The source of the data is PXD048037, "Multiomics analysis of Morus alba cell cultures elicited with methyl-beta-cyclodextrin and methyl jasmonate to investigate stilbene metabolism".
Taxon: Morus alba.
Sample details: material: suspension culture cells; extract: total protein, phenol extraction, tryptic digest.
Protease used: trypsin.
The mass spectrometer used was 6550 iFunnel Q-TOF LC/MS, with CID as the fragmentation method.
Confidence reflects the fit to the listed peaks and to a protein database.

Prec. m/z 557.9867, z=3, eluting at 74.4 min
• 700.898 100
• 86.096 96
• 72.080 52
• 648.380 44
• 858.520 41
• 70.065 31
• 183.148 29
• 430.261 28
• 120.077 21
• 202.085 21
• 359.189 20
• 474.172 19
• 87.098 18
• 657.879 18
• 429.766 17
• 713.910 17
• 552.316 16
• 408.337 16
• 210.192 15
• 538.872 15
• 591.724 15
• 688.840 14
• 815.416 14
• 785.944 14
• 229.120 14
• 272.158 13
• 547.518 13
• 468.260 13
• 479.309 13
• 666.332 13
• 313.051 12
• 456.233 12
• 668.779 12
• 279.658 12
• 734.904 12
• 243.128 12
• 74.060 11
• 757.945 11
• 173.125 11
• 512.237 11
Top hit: TGISNIEVPITFRPK - 0.90
Modified residues: none
Formula: C76H126N20O22
Calculated monoisotopic mass: 1670.9356 Da
Precursor mass error: +1.6 ppm
Explained intensity: 55%
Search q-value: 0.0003
Protein: Late embryogenesis abundant protein Lea14-A (L484_020339, W9RF40)
Location: 248-262
Labelled peaks:
m/z 700.898: y12^2
m/z 86.096: immonium L/I
m/z 72.080: immonium V
m/z 648.380: y5
m/z 858.520: y7
m/z 70.065: immonium P
m/z 359.189: b4
m/z 87.098: immonium L/I+i
m/z 429.766: y7^2
m/z 552.316: parent-NH3^3
m/z 785.944: y14^2
m/z 229.120: int. EV
m/z 272.158: b3
m/z 74.060: y1^2